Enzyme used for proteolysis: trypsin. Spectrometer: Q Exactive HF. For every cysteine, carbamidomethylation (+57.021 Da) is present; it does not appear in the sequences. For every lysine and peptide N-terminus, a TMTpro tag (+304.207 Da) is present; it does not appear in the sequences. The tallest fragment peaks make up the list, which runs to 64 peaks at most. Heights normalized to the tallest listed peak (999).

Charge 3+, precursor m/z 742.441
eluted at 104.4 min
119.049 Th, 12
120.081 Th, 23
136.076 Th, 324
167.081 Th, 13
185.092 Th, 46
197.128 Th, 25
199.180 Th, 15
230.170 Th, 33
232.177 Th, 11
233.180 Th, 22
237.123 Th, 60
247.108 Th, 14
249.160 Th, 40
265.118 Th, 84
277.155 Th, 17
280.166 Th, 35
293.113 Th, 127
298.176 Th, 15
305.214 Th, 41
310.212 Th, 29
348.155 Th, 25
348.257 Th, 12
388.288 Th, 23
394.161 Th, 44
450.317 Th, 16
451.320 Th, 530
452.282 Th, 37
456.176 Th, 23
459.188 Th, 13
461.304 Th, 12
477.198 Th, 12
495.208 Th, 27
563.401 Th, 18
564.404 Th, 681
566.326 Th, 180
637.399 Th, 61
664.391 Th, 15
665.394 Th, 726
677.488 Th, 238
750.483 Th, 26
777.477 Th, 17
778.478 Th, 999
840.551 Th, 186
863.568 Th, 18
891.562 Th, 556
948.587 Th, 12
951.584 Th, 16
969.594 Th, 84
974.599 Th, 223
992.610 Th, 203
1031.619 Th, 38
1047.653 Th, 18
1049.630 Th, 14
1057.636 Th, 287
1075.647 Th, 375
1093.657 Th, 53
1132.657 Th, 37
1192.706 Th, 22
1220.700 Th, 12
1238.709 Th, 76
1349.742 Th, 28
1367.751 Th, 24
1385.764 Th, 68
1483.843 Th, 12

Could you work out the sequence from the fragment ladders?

Converting the precursor at m/z 742.441 (3+) to neutral mass gives 2224.301 Da.

y ions read from the C-terminal end; the starting point is water plus a proton (19.018):
y1 451.320: +432.302 = K(+304.21)
y2 564.404: +113.084 = L/I
y3 677.488: +113.084 = L/I
y4 840.551: +163.063 = Y
y5 969.594: +129.043 = E
y6 1132.657: +163.063 = Y
The gap from the last y ion to the whole peptide (MH+) is 1092.65, which corresponds to a stretch of undetermined residues

b series, read from the N-terminus, starting from a proton (1.007):
b1 452.282: +451.275 = F with the terminal +304.21
b2 566.326: +114.044 = N
b3 665.394: +99.068 = V
b4 778.478: +113.084 = L/I
b5 891.562: +113.084 = L/I
b6 992.610: +101.048 = T
b7 1093.657: +101.047 = T
b9 1385.764: +292.107 = perhaps E + Y (order unknown)

For the matched peptide, FNVLLTTYEYIIK, the calculated mass is 2224.300 Da. The ladders do not distinguish L from I.

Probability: 0.99
Annotation: imm F at 120.081, imm Y at 136.076, int. TY-CO at 237.123, int. TY-H2O at 247.108, int. YI-CO at 249.160, int. TY at 265.118, int. YI at 277.155, int. YE at 293.113, whole tag at 305.214, int. TYE at 394.161, y1 at 451.320, b1 at 452.282, int. YEY at 456.176, int. TTYE at 495.208, y2 at 564.404, b2 at 566.326, a3 at 637.399, b3 at 665.394, y3 at 677.488, a4 at 750.483, b4 at 778.478, y4 at 840.551, a5 at 863.568, b5 at 891.562, y5-H2O at 951.584, y5 at 969.594, b6-H2O at 974.599, b6 at 992.610, b7-H2O at 1075.647, b7 at 1093.657, y6 at 1132.657, b8-H2O at 1238.709, b9-H2O at 1367.751, b9 at 1385.764